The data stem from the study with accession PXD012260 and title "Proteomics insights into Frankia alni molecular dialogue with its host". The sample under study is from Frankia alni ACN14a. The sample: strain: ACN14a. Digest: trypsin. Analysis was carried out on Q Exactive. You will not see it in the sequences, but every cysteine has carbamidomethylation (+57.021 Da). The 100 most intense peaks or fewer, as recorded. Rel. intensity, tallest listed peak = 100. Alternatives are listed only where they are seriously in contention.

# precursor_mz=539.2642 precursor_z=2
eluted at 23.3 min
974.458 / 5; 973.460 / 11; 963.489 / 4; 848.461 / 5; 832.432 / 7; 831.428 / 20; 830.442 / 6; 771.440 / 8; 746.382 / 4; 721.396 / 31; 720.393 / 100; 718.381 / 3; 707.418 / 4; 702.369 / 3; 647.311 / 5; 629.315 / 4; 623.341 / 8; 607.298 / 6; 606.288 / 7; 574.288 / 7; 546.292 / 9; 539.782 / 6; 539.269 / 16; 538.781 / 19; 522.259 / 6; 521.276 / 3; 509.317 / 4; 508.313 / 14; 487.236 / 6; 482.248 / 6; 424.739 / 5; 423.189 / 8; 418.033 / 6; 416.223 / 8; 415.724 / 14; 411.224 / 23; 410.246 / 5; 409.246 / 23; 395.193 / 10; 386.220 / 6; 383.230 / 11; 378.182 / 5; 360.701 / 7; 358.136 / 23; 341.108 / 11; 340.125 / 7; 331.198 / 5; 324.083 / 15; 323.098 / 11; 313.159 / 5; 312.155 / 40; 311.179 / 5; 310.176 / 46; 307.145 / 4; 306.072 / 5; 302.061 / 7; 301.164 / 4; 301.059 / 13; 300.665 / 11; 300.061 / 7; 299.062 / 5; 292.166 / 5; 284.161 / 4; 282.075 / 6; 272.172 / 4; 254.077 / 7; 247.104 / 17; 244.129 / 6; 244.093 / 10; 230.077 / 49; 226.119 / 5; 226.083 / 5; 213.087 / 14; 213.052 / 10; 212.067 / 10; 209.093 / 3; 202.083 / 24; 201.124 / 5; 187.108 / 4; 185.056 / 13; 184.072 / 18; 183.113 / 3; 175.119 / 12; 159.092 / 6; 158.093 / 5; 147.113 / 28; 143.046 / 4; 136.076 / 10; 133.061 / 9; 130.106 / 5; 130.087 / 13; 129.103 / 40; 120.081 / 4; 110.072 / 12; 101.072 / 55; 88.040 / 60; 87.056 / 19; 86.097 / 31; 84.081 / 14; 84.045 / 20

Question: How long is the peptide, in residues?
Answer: It has 9 residues.

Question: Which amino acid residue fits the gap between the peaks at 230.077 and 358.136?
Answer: That is a gap of 128.059, so it matches glutamine (Q) (residue mass 128.059).

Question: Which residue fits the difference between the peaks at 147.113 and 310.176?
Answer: They sit 163.063 apart, and that matches tyrosine (Y) (residue mass 163.063).

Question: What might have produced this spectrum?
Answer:
1) NDQPDVVYK: near certain, 99%

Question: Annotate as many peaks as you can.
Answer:
Q-17 immonium: 84.045
K-17 immonium: 84.081
a1: 87.056
D immonium: 88.040
Q immonium: 101.072
y1-18: 129.103
y1-17: 130.087
y1-18+i: 130.106
Y immonium: 136.076
y1: 147.113
a2: 202.083
b2-18: 212.067
b2-17: 213.052
b2: 230.077
y2-18: 292.166
y2: 310.176
y2+i: 311.179
internal PDV: 312.155
internal PDV+i: 313.159
b3-18: 340.125
b3-17: 341.108
b3: 358.136
y6(2+): 360.701
y3: 409.246
y3+i: 410.246
internal PDVV: 411.224
y7-18(2+): 415.724
y7-18(2+)+i: 416.223
y8(2+): 482.248
y4: 508.313
y4+i: 509.317
precursor(2+): 539.269
internal PDVVY: 574.288
y5: 623.341
y6: 720.393
y6+i: 721.396
y7-18: 830.442
y7-17: 831.428
y7-17+i: 832.432
y8: 963.489

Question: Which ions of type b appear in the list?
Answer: b2 and b3.

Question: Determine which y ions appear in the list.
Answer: y1, y2, y3, y4, y5, y6 and y8.

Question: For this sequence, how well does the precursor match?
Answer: Computed m/z 539.2642, giving 0.0 ppm error.